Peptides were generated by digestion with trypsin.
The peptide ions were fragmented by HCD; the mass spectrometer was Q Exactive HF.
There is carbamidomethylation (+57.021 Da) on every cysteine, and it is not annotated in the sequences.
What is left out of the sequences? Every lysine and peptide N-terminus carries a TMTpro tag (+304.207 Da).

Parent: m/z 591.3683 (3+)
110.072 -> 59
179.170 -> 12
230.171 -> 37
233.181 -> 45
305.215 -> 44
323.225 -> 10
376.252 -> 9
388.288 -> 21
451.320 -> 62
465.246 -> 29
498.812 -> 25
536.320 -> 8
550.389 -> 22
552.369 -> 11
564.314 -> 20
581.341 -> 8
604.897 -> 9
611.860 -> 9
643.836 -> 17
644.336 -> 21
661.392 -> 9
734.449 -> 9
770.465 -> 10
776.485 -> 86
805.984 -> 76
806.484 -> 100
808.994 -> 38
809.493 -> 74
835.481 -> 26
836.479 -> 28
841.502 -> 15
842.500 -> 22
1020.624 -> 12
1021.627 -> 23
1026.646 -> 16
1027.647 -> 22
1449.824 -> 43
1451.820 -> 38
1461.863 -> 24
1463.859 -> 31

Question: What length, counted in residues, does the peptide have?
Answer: Peptide length = 7 residues.

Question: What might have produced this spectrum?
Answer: CVKPEVK
Est. probability: 0.98

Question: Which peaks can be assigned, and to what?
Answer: {"776.485": "y(4)", "451.320": "y(1)", "305.215": "tag ion", "465.246": "b(1)", "498.812": "b(3) 2+", "550.389": "y(2)", "564.314": "b(2)", "611.860": "b(5) 2+", "661.392": "b(6) 2+", "604.897": "y(5) 2+", "536.320": "a(2)"}

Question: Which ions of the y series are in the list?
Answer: y1, y2, y4 and y5.